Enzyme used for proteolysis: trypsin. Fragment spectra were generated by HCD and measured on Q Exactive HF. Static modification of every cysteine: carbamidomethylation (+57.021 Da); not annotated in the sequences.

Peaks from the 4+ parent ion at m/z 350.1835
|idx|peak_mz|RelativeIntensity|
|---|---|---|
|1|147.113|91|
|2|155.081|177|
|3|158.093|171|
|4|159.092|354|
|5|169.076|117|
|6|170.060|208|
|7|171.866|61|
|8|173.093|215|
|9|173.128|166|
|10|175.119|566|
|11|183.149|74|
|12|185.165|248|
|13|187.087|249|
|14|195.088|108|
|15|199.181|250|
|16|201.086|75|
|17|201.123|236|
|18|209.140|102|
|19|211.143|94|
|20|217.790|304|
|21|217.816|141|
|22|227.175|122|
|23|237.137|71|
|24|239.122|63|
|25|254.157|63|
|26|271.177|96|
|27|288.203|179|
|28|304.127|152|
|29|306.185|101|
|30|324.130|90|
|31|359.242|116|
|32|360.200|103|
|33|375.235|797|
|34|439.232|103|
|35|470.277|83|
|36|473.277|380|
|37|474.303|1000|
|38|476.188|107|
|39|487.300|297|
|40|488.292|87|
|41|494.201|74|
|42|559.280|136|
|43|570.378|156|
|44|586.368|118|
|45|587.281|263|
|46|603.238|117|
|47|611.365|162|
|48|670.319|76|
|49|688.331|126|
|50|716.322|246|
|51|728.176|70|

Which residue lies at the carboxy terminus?
Arginine (R).

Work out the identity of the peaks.
y4	474.303
y3	375.235
y1	175.119
a2	173.093
y2	288.203
y1-NH3	158.093
y5	611.365
y5^2+	306.185
y2-NH3	271.177
b2	201.086

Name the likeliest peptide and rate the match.
AEDRDSLHVSLR [99%]

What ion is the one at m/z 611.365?
At m/z 611.365: y5, corresponding to the last 5 residues (HVSLR), charge 1+.

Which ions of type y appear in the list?
y1, y2, y3, y4 and y5.

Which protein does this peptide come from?
FRAS1-related extracellular matrix protein 2 (FREM2, F1MFH3), residues 1686 to 1697.

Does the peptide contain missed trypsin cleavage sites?
The number of missed sites is 1: after R4.